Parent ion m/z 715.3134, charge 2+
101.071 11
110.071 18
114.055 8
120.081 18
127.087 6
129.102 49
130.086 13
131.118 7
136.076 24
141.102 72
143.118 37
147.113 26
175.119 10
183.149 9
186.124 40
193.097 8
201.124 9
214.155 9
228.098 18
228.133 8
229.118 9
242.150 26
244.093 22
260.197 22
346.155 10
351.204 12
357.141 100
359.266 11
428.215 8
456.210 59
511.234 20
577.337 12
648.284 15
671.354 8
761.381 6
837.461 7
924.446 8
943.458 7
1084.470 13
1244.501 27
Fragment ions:
y1	147.113
y3	351.204
y4	511.234
y6	761.381
y7	924.446
y8	1084.470
y9	1244.501
b1	186.124
b2	346.155
y1-H2O	129.102
y1-NH3	130.086
imm(H)	110.071
imm(F)	120.081
imm(Y)	136.076
Ranking:
1) (+57.02)-KC(+57.02)C(+57.02)YLHC(+57.02)GFK (80%)
2) K(+57.02)C(+57.02)C(+57.02)YLHC(+57.02)GFK (10%)
Protein: WAP four-disulfide core domain protein 12 (WFDC12, Q8WWY7)
Location: 60-69
Organism: Homo sapiens
Neutral mass: 1428.612 Da

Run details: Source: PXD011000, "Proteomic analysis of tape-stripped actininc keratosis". Sample origin: Homo sapiens. Sample conditions: material: skin stratum corneum (tape strip); clinical group: actinic keratosis lesion. The protein sample was treated with trypsin for digestion. How were the spectra acquired? On Q Exactive, using HCD.